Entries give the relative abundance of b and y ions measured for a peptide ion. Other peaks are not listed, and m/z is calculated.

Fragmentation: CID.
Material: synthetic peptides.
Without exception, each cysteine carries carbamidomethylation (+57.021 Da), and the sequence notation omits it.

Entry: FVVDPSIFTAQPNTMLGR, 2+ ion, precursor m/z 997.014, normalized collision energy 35
345.224/2% <y3>
346.213/1% <b3>
461.239/7% <b4>
476.265/3% <y4>
544.779/2% <y10 2+>
558.292/1% <b5>
577.313/2% <y5>
618.314/1% <y11 2+>
645.324/3% <b6>
674.856/2% <y12 2+>
691.356/3% <y6>
718.372/1% <y13 2+>
758.408/29% <b7>
766.898/39% <y14 2+>
788.408/100% <y7>
824.412/13% <y15 2+>
873.946/8% <y16 2+>
905.477/16% <b8>
916.467/44% <y8>
923.480/4% <y17 2+>
987.504/27% <y9>
1006.524/6% <b9>
1077.562/12% <b10>
1088.552/35% <y10>
1205.620/45% <b11>
1235.620/61% <y11>
1348.704/7% <y12>
1416.716/2% <b13>
1435.736/3% <y13>
1517.763/2% <b14>
1532.789/24% <y14>
1647.816/6% <y15>
1648.804/6% <b15>
1761.888/3% <b16>
1818.909/2% <b17>

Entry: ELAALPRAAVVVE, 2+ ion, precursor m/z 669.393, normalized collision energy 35
243.134/2% <b2>
247.129/20% <y2>
314.171/3% <b3>
346.197/9% <y3>
385.208/7% <b4>
445.266/5% <y4>
447.264/1% <b9 2+>
496.798/16% <b10 2+>
498.292/24% <b5>
516.303/4% <y5>
546.332/70% <b11 2+>
548.330/3% <y11 2+>
587.340/17% <y6>
595.866/100% <b12 2+>
604.872/1% <y12 2+>
751.446/2% <b7>
822.483/3% <b8>
840.494/72% <y8>
893.520/13% <b9>
953.578/12% <y9>
992.589/38% <b10>
1024.615/7% <y10>
1091.657/62% <b11>
1095.652/6% <y11>
1190.726/4% <b12>

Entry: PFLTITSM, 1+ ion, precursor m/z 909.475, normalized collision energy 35
338.138/8% <y3>
358.213/59% <b3>
451.222/4% <y4>
459.260/69% <b4>
552.270/24% <y5>
572.344/100% <b5>
665.354/14% <y6>
673.392/92% <b6>
760.424/80% <b7>

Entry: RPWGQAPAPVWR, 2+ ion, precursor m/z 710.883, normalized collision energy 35
254.161/9% <b2>
481.254/18% <b9 2+>
497.262/18% <b4>
530.788/9% <b10 2+>
557.319/27% <y4>
623.828/9% <b11 2+>
625.320/18% <b5>
628.357/9% <y5>
632.833/9% <y11 2+>
696.358/45% <b6>
725.409/55% <y6>
796.446/18% <y7>
864.448/100% <b8>
981.526/36% <y9>
1060.569/91% <b10>
1167.606/36% <y10>
1246.648/64% <b11>
1264.659/100% <y11>

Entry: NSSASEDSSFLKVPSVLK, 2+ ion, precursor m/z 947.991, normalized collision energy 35
359.265/4% <y3>
360.151/2% <b4>
446.297/3% <y4>
447.183/4% <b5>
543.350/100% <y5>
559.353/3% <y10 2+>
576.226/2% <b6>
602.869/4% <y11 2+>
627.286/5% <b12 2+>
642.419/43% <y6>
660.382/3% <y12 2+>
676.820/2% <b13 2+>
691.253/8% <b7>
724.903/4% <y13 2+>
725.346/1% <b14 2+>
768.419/14% <y14 2+>
770.513/29% <y7>
778.285/4% <b8>
803.938/9% <y15 2+>
818.397/5% <b16 2+>
847.454/27% <y16 2+>
865.317/8% <b9>
874.939/7% <b17 2+>
883.598/23% <y8>
890.970/12% <y17 2+>
1012.385/5% <b10>
1030.666/11% <y9>
1117.698/16% <y10>
1125.469/11% <b11>
1204.730/42% <y11>
1253.564/13% <b12>
1319.757/21% <y12>
1352.633/88% <b13>
1448.800/10% <y13>
1449.686/8% <b14>
1535.832/14% <y14>
1536.718/12% <b15>
1606.869/3% <y15>
1635.786/8% <b16>
1693.901/1% <y16>
1748.870/5% <b17>

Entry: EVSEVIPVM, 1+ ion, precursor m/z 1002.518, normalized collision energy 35
316.150/5% <b3>
346.180/7% <y3>
445.193/5% <b4>
459.264/9% <y4>
544.261/24% <b5>
558.332/14% <y5>
657.345/100% <b6>
754.398/3% <b7>
774.407/2% <y7>
853.467/22% <b8>

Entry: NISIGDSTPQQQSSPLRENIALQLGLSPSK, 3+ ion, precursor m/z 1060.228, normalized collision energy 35
331.198/1% <y3>
418.230/4% <y4>
485.272/1% <b5>
588.335/3% <y6>
600.299/3% <b6>
687.331/2% <b7>
701.419/3% <y7>
763.438/4% <y14 2+>
788.378/5% <b8>
829.478/4% <y8>
868.507/18% <y16 2+>
905.458/2% <b17 2+>
912.023/14% <y17 2+>
942.562/5% <y9>
955.539/11% <y18 2+>
969.979/5% <b18 2+>
1013.599/11% <y10>
1019.568/10% <y19 2+>
1027.001/3% <b19 2+>
1083.543/8% <b20 2+>
1119.062/3% <b21 2+>
1126.683/2% <y11>
1141.548/1% <b11>
1147.627/1% <y21 2+>
1175.604/3% <b22 2+>
1196.153/100% <y22 2+>
1239.633/2% <b23 2+>
1240.726/3% <y12>
1246.677/21% <y23 2+>
1269.607/2% <b12>
1290.193/26% <y24 2+>
1296.175/4% <b24 2+>
1324.686/2% <b25 2+>
1347.707/16% <y25 2+>
1356.639/2% <b13>
1369.769/3% <y13>
1376.217/91% <y26 2+>
1381.228/8% <b26 2+>
1424.744/6% <b27 2+>
1432.759/21% <y27 2+>
1443.671/2% <b14>
1476.275/57% <y28 2+>